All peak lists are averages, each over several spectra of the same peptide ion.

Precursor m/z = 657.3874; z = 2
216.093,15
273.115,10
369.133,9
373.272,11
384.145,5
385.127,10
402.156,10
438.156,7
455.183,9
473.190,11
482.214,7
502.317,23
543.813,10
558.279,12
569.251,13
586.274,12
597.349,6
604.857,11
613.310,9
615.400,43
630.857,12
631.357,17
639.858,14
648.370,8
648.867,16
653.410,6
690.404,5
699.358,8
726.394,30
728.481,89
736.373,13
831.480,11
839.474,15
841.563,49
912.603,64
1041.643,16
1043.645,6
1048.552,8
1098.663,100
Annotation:
* 373.272 = y3 +ILK
* 502.317 = y4 +E
* 615.400 = y5 +L
* 728.481 = y6 +I
* 841.563 = y7 +I
* 912.603 = y8 +A
* 1041.643 = y9 +E
* 1098.663 = y10 +G
* 216.093 = b2 +SQ
* 273.115 = b3 +G
* 402.156 = b4 +E
* 473.190 = b5 +A
* 586.274 = b6 +I
* 699.358 = b7 +I
* 604.857 = y11-H2O++
* 384.145 = b4-H2O
* 385.127 = b4-NH3
* 455.183 = b5-H2O
* 569.251 = b6-NH3
* 558.279 = a6
* 648.370 = precursor-H2O++
* 648.867 = precursor-NH3++
Proposed sequence: SQGEAIILEILK
Chance of being right: 99%
Next best: nothing close
Explained intensity: 75%

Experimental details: The analysed material came from Zea mays. Fragmentation | CID.